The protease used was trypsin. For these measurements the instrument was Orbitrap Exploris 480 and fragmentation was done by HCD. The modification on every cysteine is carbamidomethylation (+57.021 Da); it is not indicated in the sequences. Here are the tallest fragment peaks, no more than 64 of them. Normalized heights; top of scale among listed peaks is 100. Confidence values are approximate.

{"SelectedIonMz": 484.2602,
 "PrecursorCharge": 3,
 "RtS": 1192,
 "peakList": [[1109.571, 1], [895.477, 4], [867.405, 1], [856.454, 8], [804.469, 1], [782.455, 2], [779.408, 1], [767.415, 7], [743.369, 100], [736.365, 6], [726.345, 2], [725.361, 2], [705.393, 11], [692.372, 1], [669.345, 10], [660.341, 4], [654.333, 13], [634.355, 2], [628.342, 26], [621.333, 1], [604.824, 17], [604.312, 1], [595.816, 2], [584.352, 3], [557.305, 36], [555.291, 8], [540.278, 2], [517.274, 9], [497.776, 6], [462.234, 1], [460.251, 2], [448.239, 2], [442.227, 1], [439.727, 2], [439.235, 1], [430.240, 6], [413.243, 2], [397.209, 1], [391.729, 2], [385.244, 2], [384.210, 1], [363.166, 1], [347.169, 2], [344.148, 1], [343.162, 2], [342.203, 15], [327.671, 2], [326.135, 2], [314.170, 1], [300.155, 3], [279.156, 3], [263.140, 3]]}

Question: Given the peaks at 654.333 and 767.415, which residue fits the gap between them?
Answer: Gap 113.082: leucine or isoleucine (L/I), residue mass 113.084.

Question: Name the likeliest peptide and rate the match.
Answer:
- IEVDVQLHSPSAR	very high, 99%

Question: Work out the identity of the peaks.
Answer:
- internal VDV, 314.17
- internal EVD-H2O, 326.14
- y6++, 327.67
- b3, 342.20
- internal DVQ, 343.16
- internal EVD, 344.15
- y7++, 384.21
- y4, 430.24
- y8-H2O++, 439.24
- y8-NH3++, 439.73
- internal VDVQ, 442.23
- y8++, 448.24
- y9++, 497.78
- y5, 517.27
- y10++, 555.29
- y11-H2O++, 595.82
- y11++, 604.82
- y6, 654.33
- y12-H2O++, 660.34
- y12++, 669.35
- y7, 767.42
- y8, 895.48
- y10, 1109.57

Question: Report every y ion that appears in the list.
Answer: y4, y5, y6, y7, y8, y9, y10, y11 and y12.